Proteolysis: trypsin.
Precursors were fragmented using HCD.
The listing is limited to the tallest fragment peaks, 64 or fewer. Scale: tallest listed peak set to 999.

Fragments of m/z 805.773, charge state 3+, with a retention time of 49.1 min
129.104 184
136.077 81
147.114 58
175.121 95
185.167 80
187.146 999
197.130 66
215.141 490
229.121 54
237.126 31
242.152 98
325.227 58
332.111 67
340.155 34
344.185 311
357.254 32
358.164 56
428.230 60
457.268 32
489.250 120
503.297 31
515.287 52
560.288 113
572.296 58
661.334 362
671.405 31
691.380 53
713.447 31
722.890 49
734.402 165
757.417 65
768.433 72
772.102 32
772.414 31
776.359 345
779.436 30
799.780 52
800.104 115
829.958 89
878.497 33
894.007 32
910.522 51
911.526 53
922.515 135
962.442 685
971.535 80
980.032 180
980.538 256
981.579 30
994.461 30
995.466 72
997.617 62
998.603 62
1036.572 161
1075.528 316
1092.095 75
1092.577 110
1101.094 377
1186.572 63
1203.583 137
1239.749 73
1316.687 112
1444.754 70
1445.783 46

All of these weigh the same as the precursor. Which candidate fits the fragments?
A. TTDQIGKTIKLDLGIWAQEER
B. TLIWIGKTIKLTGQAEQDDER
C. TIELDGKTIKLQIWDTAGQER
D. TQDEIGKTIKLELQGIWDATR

TIELDGKTIKLQIWDTAGQER, option C. Matches among the b and y ions: 1 for A, 4 for B, 23 for C and 1 for D.

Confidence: very high
Fragment assignments: 187.15 is a2, 962.44 is y8, 215.14 is b2, 1101.09 is y19^2+, 661.33 is y6, 776.36 is y7, 1075.53 is y9, 344.19 is b3, 980.54 is y17^2+ 13C, 980.03 is y17^2+, 734.40 is y19^3+, 1036.57 is y18^2+, 1203.58 is y10, 922.52 is y16^2+, 489.25 is y4, 800.10 is parent-NH3^3+, 560.29 is y5, 1316.69 is y11, 1092.58 is y19-NH3^2+, 242.15 is LQ internal, 175.12 is y1, 829.96 is y14^2+, 971.54 is b9, 1092.10 is y19-H2O^2+, 1444.75 is y12, 197.13 is b2-H2O, 757.42 is b7, 1186.57 is y10-NH3, 572.30 is b5, 358.16 is ELD internal, 229.12 is LD internal, 691.38 is y18^3+, 799.78 is parent-H2O^3+, 722.89 is y12^2+, 340.16 is ELD-H2O internal, 894.01 is y15^2+, 457.27 is b4, 779.44 is y13^2+